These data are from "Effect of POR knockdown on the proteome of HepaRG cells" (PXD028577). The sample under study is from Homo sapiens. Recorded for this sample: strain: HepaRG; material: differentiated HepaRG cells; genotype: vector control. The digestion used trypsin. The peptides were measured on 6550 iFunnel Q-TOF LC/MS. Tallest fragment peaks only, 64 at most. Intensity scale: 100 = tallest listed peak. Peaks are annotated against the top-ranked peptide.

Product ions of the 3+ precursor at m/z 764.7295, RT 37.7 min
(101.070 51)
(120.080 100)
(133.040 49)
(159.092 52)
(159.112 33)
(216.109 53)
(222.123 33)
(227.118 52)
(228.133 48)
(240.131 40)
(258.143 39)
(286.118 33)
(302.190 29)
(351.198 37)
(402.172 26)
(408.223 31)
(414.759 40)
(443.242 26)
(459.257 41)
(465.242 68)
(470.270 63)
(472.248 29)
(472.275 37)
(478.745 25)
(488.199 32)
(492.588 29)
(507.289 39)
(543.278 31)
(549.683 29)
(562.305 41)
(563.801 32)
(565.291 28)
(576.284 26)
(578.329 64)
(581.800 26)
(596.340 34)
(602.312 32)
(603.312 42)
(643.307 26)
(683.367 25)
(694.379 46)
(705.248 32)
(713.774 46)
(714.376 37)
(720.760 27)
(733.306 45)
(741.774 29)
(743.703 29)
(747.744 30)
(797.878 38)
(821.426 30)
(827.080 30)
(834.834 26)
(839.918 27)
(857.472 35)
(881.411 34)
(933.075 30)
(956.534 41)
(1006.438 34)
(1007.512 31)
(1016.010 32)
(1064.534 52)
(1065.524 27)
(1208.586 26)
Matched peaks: 408.223 is y3; 465.242 is y4; 578.329 is y5; 821.426 is y7; 1007.512 is y8; 1064.534 is y9; 576.284 is y10^2; 1208.586 is y11; 839.918 is y16^2; 258.143 is b2; 472.275 is b4; 351.198 is b7^2; 857.472 is b9; 956.534 is b10; 240.131 is b2-H2O; 228.133 is b4-NH3^2; 596.340 is b6-H2O; 683.367 is b7-H2O; 470.270 is b10-NH3^2; 562.305 is b12-H2O^2; 101.070 is immonium Q; 120.080 is immonium F; 159.092 is immonium W
Candidate peptides:
* EKLTAASVGVQGSGWGWLGFNK [99%]
Molecular formula: C105H158N28O30
Theoretical neutral mass: 2291.1699 Da
Mass error: -1.4 ppm
Intensity explained: 42%
Organism: Homo sapiens